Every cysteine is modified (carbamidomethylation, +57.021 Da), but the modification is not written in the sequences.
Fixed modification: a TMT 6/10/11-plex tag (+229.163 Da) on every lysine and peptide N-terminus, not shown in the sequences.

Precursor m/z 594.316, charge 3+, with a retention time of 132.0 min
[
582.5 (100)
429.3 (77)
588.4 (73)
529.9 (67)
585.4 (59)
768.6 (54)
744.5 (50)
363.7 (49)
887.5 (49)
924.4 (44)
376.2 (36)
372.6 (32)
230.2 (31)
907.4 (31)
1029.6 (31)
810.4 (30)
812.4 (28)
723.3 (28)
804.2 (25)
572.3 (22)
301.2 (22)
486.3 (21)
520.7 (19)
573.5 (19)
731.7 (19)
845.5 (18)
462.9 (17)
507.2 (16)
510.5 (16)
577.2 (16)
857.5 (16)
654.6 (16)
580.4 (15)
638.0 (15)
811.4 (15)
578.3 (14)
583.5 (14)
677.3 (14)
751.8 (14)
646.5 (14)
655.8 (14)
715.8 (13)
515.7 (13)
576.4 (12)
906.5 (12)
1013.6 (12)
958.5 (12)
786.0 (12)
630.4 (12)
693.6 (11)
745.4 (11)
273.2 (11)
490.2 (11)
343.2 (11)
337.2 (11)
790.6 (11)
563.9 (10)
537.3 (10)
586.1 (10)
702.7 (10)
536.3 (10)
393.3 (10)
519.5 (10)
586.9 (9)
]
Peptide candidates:
* SAAITALNSESNFAR (prob. 0.99)
Formula: C73[13C]4H126N21[15N]O26; Monoisotopic mass: 1779.9318 Da; Explained intensity: 47%
Identified fragments:
  429.3 b7 2+
  588.4 precursor-H2O 3+
  529.9 b9 2+
  585.4 b10-H2O 2+
  768.6 b13 2+
  744.5 b6
  924.4 y8
  376.2 y3-NH3
  810.4 y7
  723.3 y6
  804.2 b14 2+
  572.3 b4
  486.3 b8 2+
  462.9 y8 2+
  507.2 y4
  857.5 b7
  638.0 b11 2+
  811.4 y7 isotope
  745.4 b6 isotope
  490.2 y4-NH3
  393.3 y3
  519.5 y9 2+

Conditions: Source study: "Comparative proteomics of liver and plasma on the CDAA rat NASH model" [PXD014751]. The sample analysed here came from Rattus norvegicus. Sample conditions: strain: Han Wistar (RjHan:WI); time: 12 weeks on diet; diet: CDAA and CSAA animals mixed in one TMT plex. The protein sample was treated with trypsin for digestion. Setup: Orbitrap Fusion Lumos, CID. MS2 resolution: low (0.5 m/z tolerance).